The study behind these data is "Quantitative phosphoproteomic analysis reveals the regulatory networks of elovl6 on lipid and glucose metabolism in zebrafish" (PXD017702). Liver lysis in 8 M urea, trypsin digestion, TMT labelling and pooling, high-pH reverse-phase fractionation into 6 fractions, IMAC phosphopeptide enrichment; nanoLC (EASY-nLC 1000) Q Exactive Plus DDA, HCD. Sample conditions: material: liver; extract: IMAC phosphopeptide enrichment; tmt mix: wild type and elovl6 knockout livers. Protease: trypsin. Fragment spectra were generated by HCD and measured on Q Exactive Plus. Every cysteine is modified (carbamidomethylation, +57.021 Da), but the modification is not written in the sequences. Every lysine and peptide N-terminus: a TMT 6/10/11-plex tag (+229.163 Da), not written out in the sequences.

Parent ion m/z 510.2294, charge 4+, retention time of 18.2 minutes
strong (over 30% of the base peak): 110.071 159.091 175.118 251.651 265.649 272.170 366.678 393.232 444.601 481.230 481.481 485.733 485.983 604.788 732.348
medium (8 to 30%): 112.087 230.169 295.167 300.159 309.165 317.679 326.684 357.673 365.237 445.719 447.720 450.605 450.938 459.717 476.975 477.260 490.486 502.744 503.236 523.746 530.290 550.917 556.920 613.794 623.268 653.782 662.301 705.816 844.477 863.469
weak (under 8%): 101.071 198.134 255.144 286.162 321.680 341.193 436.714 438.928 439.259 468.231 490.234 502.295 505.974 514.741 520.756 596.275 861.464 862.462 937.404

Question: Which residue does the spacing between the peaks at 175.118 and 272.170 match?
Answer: The spacing comes out at 97.052. That corresponds to proline (P), residue mass 97.053.

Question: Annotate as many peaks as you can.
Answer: 272.170 = y2, 110.071 = imm. H, 366.678 = b4^2+, 175.118 = y1, 265.649 = b2^2+, 393.232 = b1, 604.788 = y9-98^2+, 485.733 = prec-98^4+, 159.091 = imm. W, 485.983 = prec-98^4+ isotope, 732.348 = b4, 530.290 = b2, 230.169 = whole tag, 309.165 = b3^2+, 357.673 = b4-18^2+, 662.301 = y10-98^2+, 317.679 = y5-98^2+, 705.816 = y11-98^2+, 365.237 = a1, 523.746 = b6^2+, 447.720 = y7-98^2+, 112.087 = imm. R-17, 459.717 = b5^2+, 300.159 = b3-18^2+, 653.782 = b8^2+, 514.741 = b6-18^2+, 505.974 = prec-17^4+, 341.193 = y3-98, 255.144 = y2-17, 101.071 = imm. Q, 502.295 = a2

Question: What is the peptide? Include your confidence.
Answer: YHSDWQMEHRS(ph)PR [confident]

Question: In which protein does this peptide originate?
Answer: Chromodomain-helicase-DNA-binding protein 1 isoform X1 (chd1, A0A8M3B604), residues 1735 to 1747.

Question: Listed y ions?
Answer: y1 and y2.

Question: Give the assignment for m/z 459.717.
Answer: m/z 459.717 is b5^2+: the first 5 residues (YHSDW), charge 2+.

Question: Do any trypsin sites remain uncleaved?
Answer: Uncut after R10; total 1.